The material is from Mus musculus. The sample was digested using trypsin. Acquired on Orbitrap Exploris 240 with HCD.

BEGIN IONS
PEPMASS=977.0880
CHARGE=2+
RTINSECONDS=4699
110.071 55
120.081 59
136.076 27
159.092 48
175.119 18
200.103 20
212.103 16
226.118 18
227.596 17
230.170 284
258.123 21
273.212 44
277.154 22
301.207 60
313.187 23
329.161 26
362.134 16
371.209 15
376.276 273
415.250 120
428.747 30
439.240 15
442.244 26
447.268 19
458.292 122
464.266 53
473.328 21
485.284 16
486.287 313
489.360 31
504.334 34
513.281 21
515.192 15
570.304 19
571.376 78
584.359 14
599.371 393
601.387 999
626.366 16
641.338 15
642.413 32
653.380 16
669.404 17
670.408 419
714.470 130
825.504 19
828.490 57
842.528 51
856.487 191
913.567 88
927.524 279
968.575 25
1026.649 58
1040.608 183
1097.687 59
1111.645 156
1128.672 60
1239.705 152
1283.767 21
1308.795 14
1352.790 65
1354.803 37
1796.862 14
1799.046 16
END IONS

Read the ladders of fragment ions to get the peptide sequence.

Charge 2+ and m/z 977.0880 put the neutral mass of the precursor at 1952.161 Da.

y ions, from the C-terminus, starting at water plus a proton (19.018):
y1 376.276: +357.258 = K(+229.16)
y2 504.334: +128.058 = Q
y3 601.387: +97.053 = P
y4 714.470: +113.083 = L/I
y5 842.528: +128.058 = Q
y6 913.567: +71.039 = A
y7 1026.649: +113.082 = L/I
y8 1097.687: +71.038 = A
y9 1283.767: +186.080 = W
y10 1354.803: +71.036 = A
Difference between MH+ and the last y ion: 598.37 = unidentified residues

Stepping through the b ions from the N-terminus, beginning from a proton (1.007):
b1 301.207: +300.200 = A with the terminal +229.16
b2 415.250: +114.043 = N
b3 486.287: +71.037 = A
b4 599.371: +113.084 = L/I
b5 670.408: +71.037 = A
b6 856.487: +186.079 = W
b7 927.524: +71.037 = A
b8 1040.608: +113.084 = L/I
b9 1111.645: +71.037 = A
b10 1239.705: +128.060 = Q
b11 1352.790: +113.085 = L/I
Final b -> MH+ less water: 582.37 = unidentified residues

The matching peptide is (tmt)-ANAIAWALAQIPQK(tmt); 1952.161 Da is its calculated mass. Note that the steps do not separate L from I.

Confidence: almost certain, 99%
Peaks accounted for:
159.092 → immonium W
200.103 → internal AQ
226.118 → internal PQ
230.170 → cleaved tag
258.123 → internal AW
273.212 → a1
301.207 → b1
313.187 → internal LAQ
329.161 → internal AWA
371.209 → internal IAW
376.276 → y1
415.250 → b2
442.244 → internal AIAW
458.292 → a3
486.287 → b3
504.334 → y2
571.376 → a4
584.359 → y3-NH3
599.371 → b4
601.387 → y3
642.413 → a5
653.380 → b5-NH3
670.408 → b5
714.470 → y4
825.504 → y5-NH3
828.490 → a6
842.528 → y5
856.487 → b6
913.567 → y6
927.524 → b7
968.575 → p-NH3²⁺
1026.649 → y7
1040.608 → b8
1097.687 → y8
1111.645 → b9
1239.705 → b10
1283.767 → y9
1352.790 → b11
1354.803 → y10